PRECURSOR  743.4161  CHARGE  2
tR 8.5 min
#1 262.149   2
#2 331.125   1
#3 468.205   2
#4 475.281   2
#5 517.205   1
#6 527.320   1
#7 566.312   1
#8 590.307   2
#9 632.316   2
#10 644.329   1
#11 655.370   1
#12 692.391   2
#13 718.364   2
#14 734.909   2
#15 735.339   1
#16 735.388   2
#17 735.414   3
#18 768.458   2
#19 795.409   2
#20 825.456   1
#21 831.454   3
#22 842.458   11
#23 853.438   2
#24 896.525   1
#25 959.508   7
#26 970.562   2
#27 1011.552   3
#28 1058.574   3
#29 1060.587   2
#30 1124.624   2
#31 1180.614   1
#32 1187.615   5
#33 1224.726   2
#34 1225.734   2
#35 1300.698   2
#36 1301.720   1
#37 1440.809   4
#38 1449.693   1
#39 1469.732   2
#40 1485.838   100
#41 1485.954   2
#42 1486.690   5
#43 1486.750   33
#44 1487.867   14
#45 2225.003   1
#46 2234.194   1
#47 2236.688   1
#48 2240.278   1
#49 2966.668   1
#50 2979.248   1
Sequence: VRSLAQLQDSQLK (confidence 90%)
Mods: none; Bond coverage: 5 of 12; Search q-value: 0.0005; Protein's organism: Mus musculus; Neutral mass: 1484.818 Da; Residues the ladder does not order: V1-A5, S10-K13
Fragment assignments:
#1 262.149   2 "unassigned"
#2 331.125   1 "unassigned"
#3 468.205   2 "unassigned"
#4 475.281   2 "y4"
#5 517.205   1 "unassigned"
#6 527.320   1 "b5"
#7 566.312   1 "unassigned"
#8 590.307   2 "y5"
#9 632.316   2 "unassigned"
#10 644.329   1 "unassigned"
#11 655.370   1 "b6"
#12 692.391   2 "unassigned"
#13 718.364   2 "y6"
#14 734.909   2 "precursor-NH3²⁺"
#15 735.339   1 "unassigned"
#16 735.388   2 "unassigned"
#17 735.414   3 "precursor-NH3²⁺ isotope"
#18 768.458   2 "b7"
#19 795.409   2 "unassigned"
#20 825.456   1 "unassigned"
#21 831.454   3 "y7"
#22 842.458   11 "unassigned"
#23 853.438   2 "unassigned"
#24 896.525   1 "b8"
#25 959.508   7 "y8"
#26 970.562   2 "unassigned"
#27 1011.552   3 "b9"
#28 1058.574   3 "unassigned"
#29 1060.587   2 "unassigned"
#30 1124.624   2 "unassigned"
#31 1180.614   1 "unassigned"
#32 1187.615   5 "unassigned"
#33 1224.726   2 "unassigned"
#34 1225.734   2 "unassigned"
#35 1300.698   2 "unassigned"
#36 1301.720   1 "unassigned"
#37 1440.809   4 "unassigned"
#38 1449.693   1 "unassigned"
#39 1469.732   2 "unassigned"
#40 1485.838   100 "unassigned"
#41 1485.954   2 "unassigned"
#42 1486.690   5 "unassigned"
#43 1486.750   33 "unassigned"
#44 1487.867   14 "unassigned"
#45 2225.003   1 "unassigned"
#46 2234.194   1 "unassigned"
#47 2236.688   1 "unassigned"
#48 2240.278   1 "unassigned"
#49 2966.668   1 "unassigned"
#50 2979.248   1 "unassigned"

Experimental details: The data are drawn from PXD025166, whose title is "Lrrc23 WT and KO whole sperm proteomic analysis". The biological source of the sample is Mus musculus. Sample conditions: material: sperm; genotype: Lrrc23 knockout; extract: urea lysate, trypsin digest. Proteins were digested with trypsin. Measured on timsTOF Pro.